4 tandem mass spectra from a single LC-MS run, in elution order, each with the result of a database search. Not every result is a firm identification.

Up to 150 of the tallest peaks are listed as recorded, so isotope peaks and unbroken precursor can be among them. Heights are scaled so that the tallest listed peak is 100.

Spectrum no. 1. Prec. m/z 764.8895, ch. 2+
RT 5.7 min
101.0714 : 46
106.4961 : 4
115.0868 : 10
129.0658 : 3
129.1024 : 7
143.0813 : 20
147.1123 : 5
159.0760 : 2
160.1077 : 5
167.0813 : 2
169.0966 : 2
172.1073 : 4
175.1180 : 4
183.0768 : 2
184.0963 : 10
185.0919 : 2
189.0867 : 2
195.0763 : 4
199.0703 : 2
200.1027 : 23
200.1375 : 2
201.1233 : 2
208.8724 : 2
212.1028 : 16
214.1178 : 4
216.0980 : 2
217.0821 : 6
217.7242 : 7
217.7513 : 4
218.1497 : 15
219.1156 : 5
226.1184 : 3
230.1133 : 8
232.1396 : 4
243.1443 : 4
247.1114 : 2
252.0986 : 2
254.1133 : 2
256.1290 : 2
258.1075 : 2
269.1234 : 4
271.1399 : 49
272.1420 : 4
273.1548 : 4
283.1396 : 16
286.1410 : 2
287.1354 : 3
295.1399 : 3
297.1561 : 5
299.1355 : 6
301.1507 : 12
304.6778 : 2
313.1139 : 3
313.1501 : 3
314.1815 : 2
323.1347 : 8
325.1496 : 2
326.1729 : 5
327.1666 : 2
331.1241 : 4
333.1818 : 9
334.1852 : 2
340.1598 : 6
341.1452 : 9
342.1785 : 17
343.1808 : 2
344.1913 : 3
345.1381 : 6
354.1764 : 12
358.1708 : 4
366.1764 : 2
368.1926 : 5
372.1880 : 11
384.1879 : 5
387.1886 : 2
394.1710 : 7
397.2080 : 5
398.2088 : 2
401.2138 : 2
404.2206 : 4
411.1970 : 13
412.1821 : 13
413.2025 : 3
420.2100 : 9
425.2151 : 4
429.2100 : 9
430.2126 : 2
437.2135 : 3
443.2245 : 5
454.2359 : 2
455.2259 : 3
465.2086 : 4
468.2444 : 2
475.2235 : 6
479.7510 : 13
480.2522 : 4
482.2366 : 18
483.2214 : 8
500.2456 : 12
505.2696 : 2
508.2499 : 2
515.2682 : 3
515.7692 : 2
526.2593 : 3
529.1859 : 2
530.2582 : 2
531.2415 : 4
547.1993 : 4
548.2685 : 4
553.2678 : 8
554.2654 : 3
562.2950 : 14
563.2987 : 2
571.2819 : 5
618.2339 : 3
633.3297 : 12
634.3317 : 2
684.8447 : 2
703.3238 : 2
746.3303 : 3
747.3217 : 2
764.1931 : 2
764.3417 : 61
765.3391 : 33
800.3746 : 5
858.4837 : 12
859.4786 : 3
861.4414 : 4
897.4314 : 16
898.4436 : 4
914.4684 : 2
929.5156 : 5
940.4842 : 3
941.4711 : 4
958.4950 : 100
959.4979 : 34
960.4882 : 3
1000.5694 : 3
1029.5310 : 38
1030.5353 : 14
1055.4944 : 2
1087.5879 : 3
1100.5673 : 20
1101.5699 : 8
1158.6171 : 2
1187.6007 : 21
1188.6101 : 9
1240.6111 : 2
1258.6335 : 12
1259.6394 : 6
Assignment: AAQASAAPK(+100.02)AGTATGR - very likely, 90%
Calculated mass: 1527.7641 Da
Mass error: +0.2 ppm
Peptide ends: one end was not made by the enzyme
Ion assignments: 101.0714 -> immonium Q, 115.0868 -> a2, 129.0658 -> int(AG), 143.0813 -> b2, 159.0760 -> int(AS), 169.0966 -> int(AP), 172.1073 -> int(AQ-CO), 175.1180 -> y1, 200.1027 -> int(AQ), 212.1028 -> int(ASA-H2O), 230.1133 -> int(ASA), 232.1396 -> y2, 243.1443 -> a3, 254.1133 -> b3-NH3, 269.1234 -> int(QAS-H2O), 271.1399 -> b3, 272.1420 -> b3 13C, 287.1354 -> int(QAS), 301.1507 -> int(ASAA), 314.1815 -> a4, 325.1496 -> b4-NH3, 326.1729 -> int(PK(+100.02)), 327.1666 -> int(SAAP), 342.1785 -> b4, 343.1808 -> b4 13C, 358.1708 -> int(AQAS), 397.2080 -> int(APK(+100.02)), 398.2088 -> int(APK(+100.02)) 13C, 401.2138 -> a5, 404.2206 -> y4, 411.1970 -> b5-H2O, 412.1821 -> b5-NH3, 429.2100 -> b5, 430.2126 -> b5 13C, 468.2444 -> int(AAPK(+100.02)), 479.7510 -> y9++, 480.2522 -> y9++ 13C, 482.2366 -> b6-H2O, 483.2214 -> b6-NH3, 500.2456 -> b6, 505.2696 -> y5, 515.2682 -> y10++, 515.7692 -> y10++ 13C, 553.2678 -> b7-H2O, 562.2950 -> y6, 563.2987 -> y6 13C, 571.2819 -> b7, 633.3297 -> y7, 634.3317 -> y7 13C, 684.8447 -> y14-H2O++, 861.4414 -> y8, 940.4842 -> y9-H2O, 941.4711 -> y9-NH3, 958.4950 -> y9, 959.4979 -> y9 13C, 1029.5310 -> y10, 1030.5353 -> y10 13C, 1100.5673 -> y11, 1101.5699 -> y11 13C, 1187.6007 -> y12, 1188.6101 -> y12 13C, 1258.6335 -> y13, 1259.6394 -> y13 13C

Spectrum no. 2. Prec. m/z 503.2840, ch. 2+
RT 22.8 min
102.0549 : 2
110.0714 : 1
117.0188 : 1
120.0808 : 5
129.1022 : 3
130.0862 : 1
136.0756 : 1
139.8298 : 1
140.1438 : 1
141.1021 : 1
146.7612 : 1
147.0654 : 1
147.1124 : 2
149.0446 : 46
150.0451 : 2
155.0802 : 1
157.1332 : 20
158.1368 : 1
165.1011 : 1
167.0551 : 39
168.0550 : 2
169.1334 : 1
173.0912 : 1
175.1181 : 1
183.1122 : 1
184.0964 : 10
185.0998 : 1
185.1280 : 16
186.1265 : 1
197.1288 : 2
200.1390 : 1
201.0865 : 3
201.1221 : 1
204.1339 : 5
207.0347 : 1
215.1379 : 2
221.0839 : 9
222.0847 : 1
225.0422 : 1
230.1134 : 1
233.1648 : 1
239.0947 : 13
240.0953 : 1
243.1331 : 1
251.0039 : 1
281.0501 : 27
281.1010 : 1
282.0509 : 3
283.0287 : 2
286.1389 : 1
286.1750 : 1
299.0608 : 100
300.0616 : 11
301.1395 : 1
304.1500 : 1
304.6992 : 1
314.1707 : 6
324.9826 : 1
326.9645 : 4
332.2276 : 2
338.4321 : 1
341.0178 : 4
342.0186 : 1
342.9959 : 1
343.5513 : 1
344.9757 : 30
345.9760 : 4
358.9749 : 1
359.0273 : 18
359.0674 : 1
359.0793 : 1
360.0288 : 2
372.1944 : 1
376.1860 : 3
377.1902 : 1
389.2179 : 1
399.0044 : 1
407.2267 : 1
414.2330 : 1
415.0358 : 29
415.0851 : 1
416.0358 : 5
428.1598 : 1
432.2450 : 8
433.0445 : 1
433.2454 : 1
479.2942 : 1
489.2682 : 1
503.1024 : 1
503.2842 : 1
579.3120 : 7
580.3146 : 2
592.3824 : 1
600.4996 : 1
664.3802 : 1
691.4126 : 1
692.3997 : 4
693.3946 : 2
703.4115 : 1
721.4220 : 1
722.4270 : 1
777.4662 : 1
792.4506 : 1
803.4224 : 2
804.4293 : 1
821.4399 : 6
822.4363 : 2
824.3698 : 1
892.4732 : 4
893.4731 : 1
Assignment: LAELFK(+100.02)GK - very likely, 90%
Calculated mass: 1004.5542 Da
Mass error: -0.8 ppm
Peptide ends: one end was not made by the enzyme
Ion assignments: 102.0549 -> immonium E, 120.0808 -> immonium F, 129.1022 -> y1-H2O, 130.0862 -> y1-NH3, 147.1124 -> y1, 157.1332 -> a2, 158.1368 -> a2 13C, 185.1280 -> b2, 204.1339 -> y2, 286.1750 -> a3, 314.1707 -> b3, 414.2330 -> y3-H2O, 432.2450 -> y3, 433.2454 -> y3 13C, 503.2842 -> p++, 579.3120 -> y4, 580.3146 -> y4 13C, 692.3997 -> y5, 803.4224 -> y6-H2O, 804.4293 -> y6-H2O 13C, 821.4399 -> y6, 822.4363 -> y6 13C, 892.4732 -> y7, 893.4731 -> y7 13C

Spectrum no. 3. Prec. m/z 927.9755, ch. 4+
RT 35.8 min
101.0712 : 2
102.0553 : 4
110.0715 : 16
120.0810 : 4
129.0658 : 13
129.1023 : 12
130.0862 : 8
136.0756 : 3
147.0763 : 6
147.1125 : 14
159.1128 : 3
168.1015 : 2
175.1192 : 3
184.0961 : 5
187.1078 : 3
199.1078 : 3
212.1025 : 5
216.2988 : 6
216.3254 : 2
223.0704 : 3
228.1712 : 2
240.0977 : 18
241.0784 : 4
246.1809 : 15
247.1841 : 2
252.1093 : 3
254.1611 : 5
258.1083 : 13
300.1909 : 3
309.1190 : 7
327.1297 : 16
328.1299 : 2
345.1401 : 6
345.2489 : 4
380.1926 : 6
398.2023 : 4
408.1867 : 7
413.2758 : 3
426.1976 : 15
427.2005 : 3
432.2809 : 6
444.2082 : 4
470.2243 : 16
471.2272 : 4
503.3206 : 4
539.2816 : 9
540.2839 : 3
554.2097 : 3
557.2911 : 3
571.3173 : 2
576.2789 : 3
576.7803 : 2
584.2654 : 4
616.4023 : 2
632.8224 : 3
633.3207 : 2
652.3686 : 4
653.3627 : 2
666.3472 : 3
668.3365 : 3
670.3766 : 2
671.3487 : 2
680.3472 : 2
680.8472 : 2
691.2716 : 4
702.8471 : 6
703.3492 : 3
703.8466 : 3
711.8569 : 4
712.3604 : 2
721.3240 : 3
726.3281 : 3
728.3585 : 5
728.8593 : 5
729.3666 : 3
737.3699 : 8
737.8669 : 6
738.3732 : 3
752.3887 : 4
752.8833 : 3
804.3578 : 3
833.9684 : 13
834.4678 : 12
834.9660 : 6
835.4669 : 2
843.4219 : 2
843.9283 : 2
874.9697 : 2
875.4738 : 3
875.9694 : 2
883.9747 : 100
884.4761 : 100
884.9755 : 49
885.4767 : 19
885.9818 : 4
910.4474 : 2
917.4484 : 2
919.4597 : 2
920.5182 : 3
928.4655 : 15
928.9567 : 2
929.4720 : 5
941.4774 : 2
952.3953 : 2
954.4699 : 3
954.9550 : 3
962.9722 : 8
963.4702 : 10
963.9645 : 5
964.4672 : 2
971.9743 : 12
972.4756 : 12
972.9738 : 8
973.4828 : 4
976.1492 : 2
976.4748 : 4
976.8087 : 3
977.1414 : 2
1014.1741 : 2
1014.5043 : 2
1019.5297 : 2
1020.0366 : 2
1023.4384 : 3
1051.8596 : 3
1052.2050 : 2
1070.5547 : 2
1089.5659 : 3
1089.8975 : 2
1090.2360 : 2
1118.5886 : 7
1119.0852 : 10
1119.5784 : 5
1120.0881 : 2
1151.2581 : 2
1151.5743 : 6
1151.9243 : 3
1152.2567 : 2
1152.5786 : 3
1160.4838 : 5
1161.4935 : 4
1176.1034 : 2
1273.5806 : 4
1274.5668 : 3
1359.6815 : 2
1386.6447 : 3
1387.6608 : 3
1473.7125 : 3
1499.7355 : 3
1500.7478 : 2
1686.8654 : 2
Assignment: EQSVLLLHAC(+57.02)AHNPTGVDPRPEQWK(+100.02)EIASVVK - very likely, 90%
Calculated mass: 3707.8730 Da
Mass error: -0.0 ppm
Peptide ends: one end was not made by the enzyme
Ion assignments: 101.0712 -> immonium Q, 102.0553 -> a1, 110.0715 -> immonium H, 129.1023 -> y1-H2O, 130.0862 -> y1-NH3, 147.1125 -> y1, 159.1128 -> int(SV-CO), 187.1078 -> int(SV), 199.1078 -> int(PT), 212.1025 -> int(NP), 228.1712 -> y2-H2O, 240.0977 -> b2-H2O, 241.0784 -> b2-NH3, 246.1809 -> y2, 247.1841 -> y2 13C, 252.1093 -> int(HN), 254.1611 -> int(PR), 258.1083 -> b2, 300.1909 -> y6-NH3++, 327.1297 -> b3-H2O, 328.1299 -> b3-H2O 13C, 345.1401 -> b3, 345.2489 -> y3, 413.2758 -> int(SVLL), 426.1976 -> b4-H2O, 427.2005 -> b4-H2O 13C, 432.2809 -> y4, 444.2082 -> b4, 470.2243 -> int(PTGVD), 471.2272 -> int(PTGVD) 13C, 503.3206 -> y5, 539.2816 -> b5-H2O, 540.2839 -> b5-H2O 13C, 557.2911 -> b5, 571.3173 -> y9-H2O++, 616.4023 -> y6, 652.3686 -> b6-H2O, 670.3766 -> b6, 680.3472 -> b12++, 680.8472 -> b12++ 13C, 728.3585 -> b13-H2O++, 728.8593 -> b13-H2O++ 13C, 729.3666 -> b13-H2O++ 13C2, 737.3699 -> b13++, 737.8669 -> b13++ 13C, 738.3732 -> b13++ 13C2, 874.9697 -> y14-H2O++, 875.4738 -> y14-H2O++ 13C, 875.9694 -> y14-H2O++ 13C2, 883.9747 -> y14++, 884.4761 -> y14++ 13C, 884.9755 -> y14++ 13C2, 885.4767 -> y14++ 13C3, 920.5182 -> b8, 962.9722 -> b18-H2O++, 963.4702 -> b18-H2O++ 13C, 963.9645 -> b18-H2O++ 13C2, 964.4672 -> b18-H2O++ 13C3, 971.9743 -> b18++, 972.4756 -> b18++ 13C, 972.9738 -> b18++ 13C2, 973.4828 -> b18++ 13C3, 976.1492 -> y25+++, 1019.5297 -> y17++, 1020.0366 -> y17++ 13C, 1118.5886 -> y19++, 1119.0852 -> y19++ 13C, 1119.5784 -> y19++ 13C2, 1120.0881 -> y19++ 13C3, 1151.2581 -> y30+++, 1359.6815 -> b12, 1473.7125 -> b13

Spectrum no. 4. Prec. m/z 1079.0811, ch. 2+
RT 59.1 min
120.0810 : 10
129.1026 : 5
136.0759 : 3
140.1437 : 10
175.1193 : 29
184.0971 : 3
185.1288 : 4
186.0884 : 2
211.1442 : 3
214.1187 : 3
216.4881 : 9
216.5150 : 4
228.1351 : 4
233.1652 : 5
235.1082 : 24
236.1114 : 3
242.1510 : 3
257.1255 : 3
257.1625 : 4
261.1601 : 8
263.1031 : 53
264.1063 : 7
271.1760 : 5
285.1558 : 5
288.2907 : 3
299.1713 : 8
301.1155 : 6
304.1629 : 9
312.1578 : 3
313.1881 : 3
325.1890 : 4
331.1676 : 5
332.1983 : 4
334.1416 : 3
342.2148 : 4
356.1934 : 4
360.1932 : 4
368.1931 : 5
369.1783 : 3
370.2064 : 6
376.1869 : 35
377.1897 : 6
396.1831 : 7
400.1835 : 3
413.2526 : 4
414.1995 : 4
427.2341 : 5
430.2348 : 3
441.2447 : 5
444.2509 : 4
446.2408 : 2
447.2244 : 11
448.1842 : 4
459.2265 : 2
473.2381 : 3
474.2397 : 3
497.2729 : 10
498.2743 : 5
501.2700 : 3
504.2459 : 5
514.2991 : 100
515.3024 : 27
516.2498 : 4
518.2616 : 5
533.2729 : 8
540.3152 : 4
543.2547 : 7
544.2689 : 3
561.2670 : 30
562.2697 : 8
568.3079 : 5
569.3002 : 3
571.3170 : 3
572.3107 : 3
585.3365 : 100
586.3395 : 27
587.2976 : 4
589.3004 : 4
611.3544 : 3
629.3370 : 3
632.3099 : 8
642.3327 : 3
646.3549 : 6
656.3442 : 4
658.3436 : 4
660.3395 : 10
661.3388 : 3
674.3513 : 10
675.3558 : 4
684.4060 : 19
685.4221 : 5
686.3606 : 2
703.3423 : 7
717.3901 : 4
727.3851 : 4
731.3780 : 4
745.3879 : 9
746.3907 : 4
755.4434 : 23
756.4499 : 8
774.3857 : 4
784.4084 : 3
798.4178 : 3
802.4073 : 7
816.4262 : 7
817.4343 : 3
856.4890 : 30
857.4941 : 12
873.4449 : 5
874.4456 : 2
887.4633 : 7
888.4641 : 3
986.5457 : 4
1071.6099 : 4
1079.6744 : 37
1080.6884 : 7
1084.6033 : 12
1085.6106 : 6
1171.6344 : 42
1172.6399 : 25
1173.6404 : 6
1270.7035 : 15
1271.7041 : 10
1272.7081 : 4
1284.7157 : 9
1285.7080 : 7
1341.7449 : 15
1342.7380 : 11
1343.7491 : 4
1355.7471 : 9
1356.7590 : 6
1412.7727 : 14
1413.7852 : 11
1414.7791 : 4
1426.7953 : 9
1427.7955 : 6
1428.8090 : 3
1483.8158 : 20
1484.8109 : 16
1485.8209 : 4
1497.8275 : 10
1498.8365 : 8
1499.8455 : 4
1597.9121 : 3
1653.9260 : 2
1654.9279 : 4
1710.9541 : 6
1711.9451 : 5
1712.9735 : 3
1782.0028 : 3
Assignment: KNAEQAATQLKVQLQEAER as its M+2 isotope - toss-up, 60%
Ion assignments: 175.1193 -> y1, 304.1629 -> y2, 504.2459 -> y4, 632.3099 -> y5, 642.3327 -> b6, 727.3851 -> y6-H2O, 745.3879 -> y6, 746.3907 -> y6 13C, 873.4449 -> y7, 874.4456 -> y7 13C, 1341.7449 -> y11, 1342.7380 -> y11 13C, 1343.7491 -> y11 13C2

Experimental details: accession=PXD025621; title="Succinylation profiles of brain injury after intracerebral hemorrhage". In terms of species, the sample is from Mus musculus. The study asks how lysine succinylation of brain proteins changes after intracerebral hemorrhage in mice. Hemorrhage was induced by collagenase injection into the left striatum, with saline-injected sham controls. Brain tissue was taken 3 days later for label-free quantitative succinylproteomics, with three biological replicates per group. Brain tissue lysed in urea buffer with nicotinamide and trichostatin A, trypsin-digested, succinyllysine peptides enriched with antibody beads, C18 ZipTip desalting; EASY-nLC 1200 reverse-phase gradient, Q Exactive HF(-X) data-dependent HCD, label-free quantification. Enzyme: trypsin. Tandem mass spectra were obtained on Q Exactive HF by means of HCD fragmentation.